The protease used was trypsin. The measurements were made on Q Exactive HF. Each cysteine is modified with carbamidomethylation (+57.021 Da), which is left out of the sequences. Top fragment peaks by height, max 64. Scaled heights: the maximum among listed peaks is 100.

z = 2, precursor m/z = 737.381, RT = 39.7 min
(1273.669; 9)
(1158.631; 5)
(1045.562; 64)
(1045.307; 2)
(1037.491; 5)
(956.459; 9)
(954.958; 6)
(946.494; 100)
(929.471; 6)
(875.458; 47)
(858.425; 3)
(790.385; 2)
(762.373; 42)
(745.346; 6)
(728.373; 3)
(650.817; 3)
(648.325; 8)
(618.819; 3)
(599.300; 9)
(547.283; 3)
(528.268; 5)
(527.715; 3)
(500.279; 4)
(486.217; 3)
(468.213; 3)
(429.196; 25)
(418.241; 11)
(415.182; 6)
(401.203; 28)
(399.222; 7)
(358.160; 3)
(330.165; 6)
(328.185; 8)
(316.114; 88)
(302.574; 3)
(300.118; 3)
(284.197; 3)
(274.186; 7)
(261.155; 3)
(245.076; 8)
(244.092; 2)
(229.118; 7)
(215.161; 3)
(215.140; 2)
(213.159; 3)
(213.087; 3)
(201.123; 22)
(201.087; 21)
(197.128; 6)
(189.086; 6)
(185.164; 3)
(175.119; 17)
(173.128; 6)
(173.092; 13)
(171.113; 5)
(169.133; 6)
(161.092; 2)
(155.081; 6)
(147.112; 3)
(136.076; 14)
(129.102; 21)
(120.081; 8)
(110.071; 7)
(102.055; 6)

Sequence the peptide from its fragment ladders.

The precursor, m/z 737.381 with charge state 2+, has neutral mass 1472.747 Da.

Reading the y ions from the C-terminus, with water plus a proton (19.018) as the start:
y1 175.119: +156.101 = R
y2 274.186: +99.067 = V
y4 418.241: +144.055 = a mass that would fit G + S
y5 547.283: +129.042 = E
y6 648.325: +101.042 = T
y7 762.373: +114.048 = N
y8 875.458: +113.085 = L/I
y9 946.494: +71.036 = A
y10 1045.562: +99.068 = V
y12 1273.669: +228.107 = a mass that would fit D + L/I, or E + V, or M + P
Step from the last y ion to MH+: 200.09 = a mass that would fit A + E

b series | from N-terminus | start H+ (1.007):
b2 201.087: +200.080 = a mass that would fit A + E
b3 316.114: +115.027 = D
b4 429.196: +113.082 = L/I
b5 528.268: +99.072 = V
b6 599.300: +71.032 = A

These singly charged ions give only part of the sequence: [200.080 Da]DLVALNTE[144.055 Da]VR. Mass does not tell L from I, so L stands for either.

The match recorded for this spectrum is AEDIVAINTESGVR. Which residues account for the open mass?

Gap 200.080 -> AE (200.080)
Gap 144.055 -> SG (144.053)
The peptide's calculated mass is 1472.747 Da.

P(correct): 0.99
Explained peaks:
y9	946.494
b3	316.114
y10	1045.562
y8	875.458
y7	762.373
a4	401.203
b4	429.196
internal DI-CO	201.123
b2	201.087
y1	175.119
a2	173.092
y4	418.241
b6	599.300
y12	1273.669
internal ED	245.076
y6	648.325
internal DIV	328.185
y2	274.186
internal DI	229.118
internal DIVA	399.222
imm(E)	102.055
y9-NH3	929.471
y7-NH3	745.346
b5	528.268
internal VA	171.113
precursor-H2O^2	728.373
y5	547.283
internal EDI	358.160
internal IV-CO	185.164
internal IV	213.159
y8-NH3	858.425
internal IVA	284.197